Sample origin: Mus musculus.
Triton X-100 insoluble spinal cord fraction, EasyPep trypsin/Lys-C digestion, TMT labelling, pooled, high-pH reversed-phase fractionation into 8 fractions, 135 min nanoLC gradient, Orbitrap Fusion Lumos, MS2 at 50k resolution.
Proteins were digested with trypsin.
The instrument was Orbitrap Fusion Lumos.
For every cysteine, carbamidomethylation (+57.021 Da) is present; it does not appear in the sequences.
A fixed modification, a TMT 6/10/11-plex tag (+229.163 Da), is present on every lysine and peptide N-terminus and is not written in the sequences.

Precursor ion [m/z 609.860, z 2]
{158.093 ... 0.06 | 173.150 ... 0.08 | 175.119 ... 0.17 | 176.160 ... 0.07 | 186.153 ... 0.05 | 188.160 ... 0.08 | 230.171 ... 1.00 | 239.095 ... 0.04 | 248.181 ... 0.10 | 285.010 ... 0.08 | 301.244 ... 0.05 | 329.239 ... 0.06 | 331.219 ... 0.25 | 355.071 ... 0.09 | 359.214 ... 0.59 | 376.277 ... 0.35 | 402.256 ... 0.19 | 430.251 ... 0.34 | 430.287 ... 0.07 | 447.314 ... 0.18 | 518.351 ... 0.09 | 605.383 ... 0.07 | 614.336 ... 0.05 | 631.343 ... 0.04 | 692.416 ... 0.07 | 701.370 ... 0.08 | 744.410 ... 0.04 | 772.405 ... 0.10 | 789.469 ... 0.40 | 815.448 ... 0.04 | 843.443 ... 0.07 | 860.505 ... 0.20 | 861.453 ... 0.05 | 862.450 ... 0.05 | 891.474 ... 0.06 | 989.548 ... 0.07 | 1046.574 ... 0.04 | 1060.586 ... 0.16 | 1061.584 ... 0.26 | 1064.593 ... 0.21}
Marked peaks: y1+ (376.277) | y2+ (447.314) | y3+ (518.351) | y4+ (605.383) | y5+ (692.416) | y6+ (789.469) | y7+ (860.505) | b1+ (359.214) | b2+ (430.251) | b4+ (614.336) | b5+ (701.370) | b6+ (772.405) | b7+ (843.443) | y2-NH3+ (430.287) | a1+ (331.219) | a2+ (402.256) | a6+ (744.410) | a7+ (815.448) | cleaved tag (230.171)
Peptide matches:
1. EAPSSAAK | 0.99
Intensity explained: 69%; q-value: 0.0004; Source protein: Brain acid soluble protein 1 (Basp1, Q91XV3); Location: 188-195